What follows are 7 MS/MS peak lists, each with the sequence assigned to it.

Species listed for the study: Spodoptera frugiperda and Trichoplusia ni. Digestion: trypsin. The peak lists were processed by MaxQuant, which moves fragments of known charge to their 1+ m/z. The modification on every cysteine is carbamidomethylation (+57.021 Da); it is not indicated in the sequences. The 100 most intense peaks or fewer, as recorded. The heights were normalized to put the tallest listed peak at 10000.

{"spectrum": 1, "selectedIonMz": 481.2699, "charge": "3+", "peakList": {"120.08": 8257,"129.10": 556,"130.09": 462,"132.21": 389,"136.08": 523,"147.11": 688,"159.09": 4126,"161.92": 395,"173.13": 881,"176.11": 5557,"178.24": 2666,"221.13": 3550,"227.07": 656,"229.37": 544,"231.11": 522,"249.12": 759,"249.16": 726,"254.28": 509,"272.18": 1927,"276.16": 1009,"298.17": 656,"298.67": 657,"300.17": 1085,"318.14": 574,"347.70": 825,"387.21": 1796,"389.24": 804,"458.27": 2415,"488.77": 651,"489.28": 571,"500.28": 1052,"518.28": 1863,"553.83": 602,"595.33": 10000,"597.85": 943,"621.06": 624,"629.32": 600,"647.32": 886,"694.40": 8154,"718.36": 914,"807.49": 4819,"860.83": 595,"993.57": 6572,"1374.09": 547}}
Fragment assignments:
272.18,y2
458.27,y4
595.33,y5
298.17,y5(2+)
694.40,y6
347.70,y6(2+)
807.49,y7
993.57,y8
553.83,y9(2+)
249.12,b2
488.77,y8-17(2+)
231.11,b2-18
318.14,b3-18
221.13,a2
300.17,LW internal
387.21,SLW internal
120.08,imm. F
159.09,imm. W
Match: FTSLWLVHSVPR
Reliability: almost certain, 99%
Close rivals: none close
Monoisotopic mass: 1440.7878 Da
Matched intensity: 69%

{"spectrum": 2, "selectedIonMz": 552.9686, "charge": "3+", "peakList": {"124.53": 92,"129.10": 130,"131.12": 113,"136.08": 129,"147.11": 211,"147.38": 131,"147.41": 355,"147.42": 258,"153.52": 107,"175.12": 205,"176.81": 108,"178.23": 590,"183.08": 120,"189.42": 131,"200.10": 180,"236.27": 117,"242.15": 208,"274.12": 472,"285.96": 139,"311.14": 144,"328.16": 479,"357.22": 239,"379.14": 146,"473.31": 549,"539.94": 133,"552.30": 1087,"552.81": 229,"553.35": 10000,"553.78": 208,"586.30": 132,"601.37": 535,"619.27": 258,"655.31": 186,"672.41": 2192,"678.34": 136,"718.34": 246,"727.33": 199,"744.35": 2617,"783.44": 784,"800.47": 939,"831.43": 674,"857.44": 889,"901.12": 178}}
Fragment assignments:
147.11,y1
473.31,y4
601.37,y5
672.41,y6
800.47,y7
744.35,b7
857.44,b8
129.10,y1-18
357.22,y3-17
783.44,y7-17
655.31,b6-18
328.16,b6-18(2+)
727.33,b7-17
200.10,QA internal
242.15,LQ internal
Match: KAEQESALQAQVQVK
Reliability: highly likely, 90%
Close rivals: none close
Monoisotopic mass: 1655.8842 Da
Matched intensity: 38%

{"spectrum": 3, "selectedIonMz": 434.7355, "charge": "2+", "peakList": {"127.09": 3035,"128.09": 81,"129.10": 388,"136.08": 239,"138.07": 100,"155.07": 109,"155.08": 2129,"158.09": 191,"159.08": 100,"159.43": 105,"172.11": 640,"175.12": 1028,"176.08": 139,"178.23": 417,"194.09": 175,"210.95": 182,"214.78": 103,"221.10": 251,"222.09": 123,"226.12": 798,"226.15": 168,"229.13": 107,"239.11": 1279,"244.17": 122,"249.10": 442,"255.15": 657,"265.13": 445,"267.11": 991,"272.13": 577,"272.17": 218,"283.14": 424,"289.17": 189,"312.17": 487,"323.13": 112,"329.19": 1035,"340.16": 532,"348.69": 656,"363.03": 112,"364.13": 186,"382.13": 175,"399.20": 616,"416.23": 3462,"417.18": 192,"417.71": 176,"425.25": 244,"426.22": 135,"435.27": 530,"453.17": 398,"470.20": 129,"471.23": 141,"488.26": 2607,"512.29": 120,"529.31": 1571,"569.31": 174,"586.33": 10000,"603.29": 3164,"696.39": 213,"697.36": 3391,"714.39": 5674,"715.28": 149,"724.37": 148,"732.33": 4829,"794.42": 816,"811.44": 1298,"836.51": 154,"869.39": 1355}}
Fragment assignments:
175.12,y1
272.17,y2
329.19,y3
416.23,y4
529.31,y5
586.33,y6
714.39,y7
811.44,y8
155.08,b2
283.14,b3
340.16,b4
158.09,y1-17
312.17,y3-17
399.20,y4-17
512.29,y5-17
569.31,y6-17
696.39,y7-18
697.36,y7-17
348.69,y7-18(2+)
794.42,y8-17
265.13,b3-18
323.13,b4-17
127.09,a2
255.15,a3
426.22,prec-17(2+)
226.12,PQ internal
128.09,a2 iso1
Match: GPQGLSGPR
Reliability: almost certain, 99%
Close rivals: none close
Monoisotopic mass: 867.4563 Da
Matched intensity: 64%

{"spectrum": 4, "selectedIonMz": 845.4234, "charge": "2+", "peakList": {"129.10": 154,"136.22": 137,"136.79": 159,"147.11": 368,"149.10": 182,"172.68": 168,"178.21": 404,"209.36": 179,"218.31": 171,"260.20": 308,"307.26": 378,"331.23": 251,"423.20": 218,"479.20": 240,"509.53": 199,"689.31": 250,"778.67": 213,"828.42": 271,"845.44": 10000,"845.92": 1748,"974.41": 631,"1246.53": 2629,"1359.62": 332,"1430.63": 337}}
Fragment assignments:
147.11,y1
260.20,y2
331.23,y3
974.41,b9
1246.53,b12
1359.62,b13
1430.63,b14
129.10,y1-18
479.20,b9-17(2+)
Match: RAAEDSNTESNAIALK
Reliability: highly likely, 90%
Close rivals: none close
Monoisotopic mass: 1688.8329 Da
Matched intensity: 26%

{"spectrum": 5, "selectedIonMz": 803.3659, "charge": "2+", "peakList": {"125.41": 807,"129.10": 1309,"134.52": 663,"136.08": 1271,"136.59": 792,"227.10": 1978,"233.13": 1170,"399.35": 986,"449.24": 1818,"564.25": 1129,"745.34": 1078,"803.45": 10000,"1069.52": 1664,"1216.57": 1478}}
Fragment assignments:
449.24,y4
564.25,y5
1216.57,y10
129.10,y1-18
233.13,a2
227.10,PE internal
136.08,imm. Y
Match: YPEFCVFVDSTNK
Reliability: highly likely, 90%
Close rivals: none close
Monoisotopic mass: 1604.7181 Da
Matched intensity: 39%

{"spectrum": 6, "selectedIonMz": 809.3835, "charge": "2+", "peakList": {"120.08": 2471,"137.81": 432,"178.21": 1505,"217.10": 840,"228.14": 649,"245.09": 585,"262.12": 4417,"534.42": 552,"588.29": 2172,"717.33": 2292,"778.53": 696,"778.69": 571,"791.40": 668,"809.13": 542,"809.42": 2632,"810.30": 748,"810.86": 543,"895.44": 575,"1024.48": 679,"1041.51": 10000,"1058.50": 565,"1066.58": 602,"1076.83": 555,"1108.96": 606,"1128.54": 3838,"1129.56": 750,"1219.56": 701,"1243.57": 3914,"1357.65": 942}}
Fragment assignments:
588.29,y6
717.33,y7
1041.51,y10
1128.54,y11
1243.57,y12
262.12,b2
1024.48,y10-17
245.09,b2-17
228.14,NL internal
120.08,imm. F
Match: FNLDSPNLEGNQGGR
Reliability: highly likely, 90%
Close rivals: none close
Monoisotopic mass: 1616.7543 Da
Matched intensity: 67%

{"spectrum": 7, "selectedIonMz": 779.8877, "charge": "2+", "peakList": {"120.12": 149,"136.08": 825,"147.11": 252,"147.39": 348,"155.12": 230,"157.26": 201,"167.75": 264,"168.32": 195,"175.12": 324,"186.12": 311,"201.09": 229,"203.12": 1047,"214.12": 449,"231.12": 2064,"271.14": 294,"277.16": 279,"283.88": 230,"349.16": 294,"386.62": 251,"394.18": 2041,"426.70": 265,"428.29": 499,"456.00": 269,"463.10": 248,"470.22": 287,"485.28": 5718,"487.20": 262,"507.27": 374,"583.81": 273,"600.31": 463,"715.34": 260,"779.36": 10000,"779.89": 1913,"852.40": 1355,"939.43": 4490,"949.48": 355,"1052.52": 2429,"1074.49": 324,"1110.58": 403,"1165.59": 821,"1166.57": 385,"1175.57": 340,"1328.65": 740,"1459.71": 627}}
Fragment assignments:
175.12,y1
485.28,y4
600.31,y5
715.34,y6
852.40,y7
426.70,y7(2+)
939.43,y8
470.22,y8(2+)
1052.52,y9
1165.59,y10
1328.65,y11
1459.71,y12
231.12,b2
394.18,b3
507.27,b4
1074.49,b9
203.12,a2
779.89,prec(2+)
186.12,NV-28 internal
214.12,NV internal
277.16,YL internal
136.08,imm. Y
Match: VMYLLSHDDPNVR
Reliability: almost certain, 99%
Close rivals: none close
Monoisotopic mass: 1557.7610 Da
Matched intensity: 63%